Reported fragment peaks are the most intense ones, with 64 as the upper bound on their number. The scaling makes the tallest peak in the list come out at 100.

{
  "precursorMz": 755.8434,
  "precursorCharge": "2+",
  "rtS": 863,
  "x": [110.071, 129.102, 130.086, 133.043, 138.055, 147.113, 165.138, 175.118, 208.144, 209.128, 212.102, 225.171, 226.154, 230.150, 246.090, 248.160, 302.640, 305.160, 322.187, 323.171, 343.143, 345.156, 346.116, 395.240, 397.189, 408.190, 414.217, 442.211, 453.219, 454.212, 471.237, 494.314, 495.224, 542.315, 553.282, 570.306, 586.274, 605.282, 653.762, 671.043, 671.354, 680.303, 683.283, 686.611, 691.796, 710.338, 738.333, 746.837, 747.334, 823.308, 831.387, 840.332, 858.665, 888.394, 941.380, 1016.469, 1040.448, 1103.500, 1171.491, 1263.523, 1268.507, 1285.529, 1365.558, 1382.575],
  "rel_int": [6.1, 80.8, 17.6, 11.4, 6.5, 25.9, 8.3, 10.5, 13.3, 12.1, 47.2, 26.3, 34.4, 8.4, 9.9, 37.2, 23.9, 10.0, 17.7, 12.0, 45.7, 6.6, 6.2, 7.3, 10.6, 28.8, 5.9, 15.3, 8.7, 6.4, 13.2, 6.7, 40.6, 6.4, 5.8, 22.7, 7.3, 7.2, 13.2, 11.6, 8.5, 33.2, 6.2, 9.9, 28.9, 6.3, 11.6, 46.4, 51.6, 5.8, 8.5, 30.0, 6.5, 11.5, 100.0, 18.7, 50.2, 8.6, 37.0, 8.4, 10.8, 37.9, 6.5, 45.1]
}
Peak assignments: 147.11 y1 +K; 248.16 y2 +T; 408.19 y3 +C(+57.02); 495.22 y4 +S; 680.30 y6 +GQ; 840.33 y7 +C(+57.02); 941.38 y8 +T; 1040.45 y9 +V; 1171.49 y10 +M; 1285.53 y11 +N; 1382.58 y12 +P; 691.80 y12^2+; 226.15 b2 +KP; 471.24 b4 +NM; 570.31 b5 +V; 671.35 b6 +T; 831.39 b7 +C(+57.02); 1016.47 b9 +GQ; 1103.50 b10 +S; 1263.52 b11 +C(+57.02); 129.10 y1-H2O; 130.09 y1-NH3; 230.15 y2-H2O; 823.31 y7-NH3; 1268.51 y11-NH3; 1365.56 y12-NH3; 683.28 y12-NH3^2+; 208.14 b2-H2O; 209.13 b2-NH3; 322.19 b3-H2O; 323.17 b3-NH3; 454.21 b4-NH3; 553.28 b5-NH3; 542.32 a5; 746.84 precursor-H2O^2+; 747.33 precursor-NH3^2+; 212.10 int(PN); 246.09 int(NM); 343.14 int(PNM); 345.16 int(NMV); 346.12 int(C(+57.02)GQ); 442.21 int(PNMV); 133.04 immonium C(cam)
What it could be:
1. KPNMVTC(+57.02)GQSC(+57.02)TK | secure
Mods: carbamidomethylation on C7 and carbamidomethylation on C11
Formula: C59H103N19O21S3
Calculated mass: 1509.6738 Da
Intensity explained: 83%
Bond coverage: 11 of 12
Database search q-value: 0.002
Specificity: one end was not made by the enzyme

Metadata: Sample from Echinococcus multilocularis. Sample details: material: metacestode vesicle tissue; method: nanoLC C18, Q Exactive, data-dependent label-free. Protein digestion was performed with trypsin. Spectra were acquired by HCD fragmentation.